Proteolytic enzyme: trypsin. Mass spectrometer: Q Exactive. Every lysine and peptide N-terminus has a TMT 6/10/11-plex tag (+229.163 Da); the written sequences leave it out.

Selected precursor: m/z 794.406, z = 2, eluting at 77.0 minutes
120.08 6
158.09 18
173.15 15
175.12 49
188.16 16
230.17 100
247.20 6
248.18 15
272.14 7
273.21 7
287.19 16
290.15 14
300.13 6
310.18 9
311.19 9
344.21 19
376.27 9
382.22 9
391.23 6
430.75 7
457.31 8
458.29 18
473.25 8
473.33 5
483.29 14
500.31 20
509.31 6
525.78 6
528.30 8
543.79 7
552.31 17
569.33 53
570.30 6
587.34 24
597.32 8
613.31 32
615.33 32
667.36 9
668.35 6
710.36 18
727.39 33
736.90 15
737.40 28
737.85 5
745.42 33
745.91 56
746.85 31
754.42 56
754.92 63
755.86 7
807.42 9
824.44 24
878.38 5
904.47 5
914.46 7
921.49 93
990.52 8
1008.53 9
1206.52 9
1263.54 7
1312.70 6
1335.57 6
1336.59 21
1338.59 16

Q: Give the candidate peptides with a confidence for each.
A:
1) NRS(ph)PPPPPGGFR (prob. 99%)

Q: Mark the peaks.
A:
175.12  y1 +R
727.39  y7
824.44  y8 +P
921.49  y9 +P
344.21  b1 +N
500.31  b2 +R
158.09  y1-NH3
613.31  y6-NH3
710.36  y7-NH3
807.42  y8-NH3
904.47  y9-NH3
990.52  y10-H3PO4
483.29  b2-NH3
569.33  b3-H3PO4
430.75  b6-H3PO4^2
745.42  parent-H3PO4^2
120.08  imm. F
230.17  whole tag
745.91  parent-H3PO4^2 isotope

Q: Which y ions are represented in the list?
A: y1, y7, y8 and y9.

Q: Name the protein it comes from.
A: Dentin sialophosphoprotein-like protein (At5g52530, Q9FGR1), residues 672 to 683; the same sequence is also encoded elsewhere (other genes: 4).

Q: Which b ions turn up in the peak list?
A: b1 and b2.